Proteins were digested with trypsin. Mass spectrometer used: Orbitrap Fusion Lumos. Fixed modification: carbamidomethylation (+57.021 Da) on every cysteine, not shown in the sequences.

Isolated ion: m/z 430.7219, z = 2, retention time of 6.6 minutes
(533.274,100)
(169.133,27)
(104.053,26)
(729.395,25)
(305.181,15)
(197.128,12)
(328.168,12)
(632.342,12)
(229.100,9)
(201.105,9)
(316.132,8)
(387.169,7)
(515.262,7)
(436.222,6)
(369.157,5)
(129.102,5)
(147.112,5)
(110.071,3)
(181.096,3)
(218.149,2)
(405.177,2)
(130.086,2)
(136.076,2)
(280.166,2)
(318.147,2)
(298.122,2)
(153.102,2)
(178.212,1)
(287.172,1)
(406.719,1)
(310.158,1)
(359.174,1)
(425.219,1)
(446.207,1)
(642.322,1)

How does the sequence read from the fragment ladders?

From precursor m/z 430.7219 and charge 2+, the neutral mass comes to 859.429 Da.

y series, reading in from the C-terminus, initial value water plus a proton (19.018):
y1 147.112: +128.094 = K
y2 218.149: +71.037 = A
y3 305.181: +87.032 = S
y4 436.222: +131.041 = M
y5 533.274: +97.052 = P
y6 632.342: +99.068 = V
y7 729.395: +97.053 = P
From the last y ion to the whole peptide (MH+): 131.04 = M

From the N-terminus, the b series, with one proton (1.007) as its origin:
b2 229.100: +228.093 = a mass that would fit D + L/I, or E + V, or M + P, or N + N
b3 328.168: +99.068 = V
b4 425.219: +97.051 = P

Peptide matched to the spectrum: MPVPMSAK, computed mass 859.430 Da.

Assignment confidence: almost certain, 99%
Peak labels:
104.053,Imm-M
129.102,y1-H2O
130.086,y1-NH3
147.112,y1
169.133,internal-PV-CO
197.128,internal-PV
201.105,a2
218.149,y2
229.100,b2
287.172,y3-H2O
298.122,internal-PMS-H2O
305.181,y3
310.158,b3-H2O
316.132,internal-PMS
328.168,b3
387.169,internal-PMSA
425.219,b4
436.222,y4
515.262,y5-H2O
533.274,y5
632.342,y6
729.395,y7